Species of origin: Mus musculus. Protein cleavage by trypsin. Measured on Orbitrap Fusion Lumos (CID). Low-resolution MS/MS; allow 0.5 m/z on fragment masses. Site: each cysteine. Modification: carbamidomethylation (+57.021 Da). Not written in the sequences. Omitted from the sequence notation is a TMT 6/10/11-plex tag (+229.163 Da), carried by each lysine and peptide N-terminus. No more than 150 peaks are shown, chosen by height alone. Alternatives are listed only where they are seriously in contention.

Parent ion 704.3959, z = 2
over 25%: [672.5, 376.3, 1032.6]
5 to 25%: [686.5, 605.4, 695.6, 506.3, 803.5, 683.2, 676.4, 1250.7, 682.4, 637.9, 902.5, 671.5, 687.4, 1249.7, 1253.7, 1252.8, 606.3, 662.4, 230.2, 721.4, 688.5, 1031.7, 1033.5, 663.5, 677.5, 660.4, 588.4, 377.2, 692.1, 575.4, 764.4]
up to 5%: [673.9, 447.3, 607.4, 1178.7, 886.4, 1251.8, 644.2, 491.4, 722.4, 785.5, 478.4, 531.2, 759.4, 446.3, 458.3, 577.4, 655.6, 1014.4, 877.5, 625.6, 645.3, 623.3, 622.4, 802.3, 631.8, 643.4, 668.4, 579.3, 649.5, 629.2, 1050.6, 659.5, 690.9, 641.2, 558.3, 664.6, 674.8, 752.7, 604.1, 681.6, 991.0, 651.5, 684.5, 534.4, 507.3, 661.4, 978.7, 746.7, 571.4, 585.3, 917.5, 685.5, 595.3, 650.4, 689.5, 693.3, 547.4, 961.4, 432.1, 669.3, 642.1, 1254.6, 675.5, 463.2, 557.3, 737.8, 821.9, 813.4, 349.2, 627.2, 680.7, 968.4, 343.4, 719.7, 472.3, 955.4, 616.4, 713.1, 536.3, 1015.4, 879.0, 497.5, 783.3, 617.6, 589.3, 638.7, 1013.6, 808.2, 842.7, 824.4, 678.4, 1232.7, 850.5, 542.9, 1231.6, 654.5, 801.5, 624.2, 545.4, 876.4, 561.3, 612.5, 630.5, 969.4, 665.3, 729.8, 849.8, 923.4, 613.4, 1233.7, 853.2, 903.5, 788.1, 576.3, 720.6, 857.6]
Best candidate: FEVTPNDK
ID confidence: near certain
Modified residues: only the fixed ones; Molecular formula: C58[13C]8H104N12[15N]2O19; Error: -2.8 ppm; Matched intensity: 24%; From protein: Diacylglycerol kinase beta (Dgkb, Q6NS52); Position in protein: 562-569; Measured neutral mass: 1406.777 Da; Order taken from the database: V3-N6
Labelled peaks:
m/z 376.3: y1
m/z 478.4: a2
m/z 491.4: y2
m/z 506.3: b2
m/z 507.3: b2 13C
m/z 577.4: a3
m/z 605.4: y3 or b3
m/z 684.5: y4-H2O
m/z 695.6: precursor-H2O²⁺
m/z 803.5: y5 or b5
m/z 902.5: y6
m/z 903.5: y6 13C
m/z 917.5: b6
m/z 1031.7: y7
m/z 1032.6: b7
m/z 1033.5: b7 13C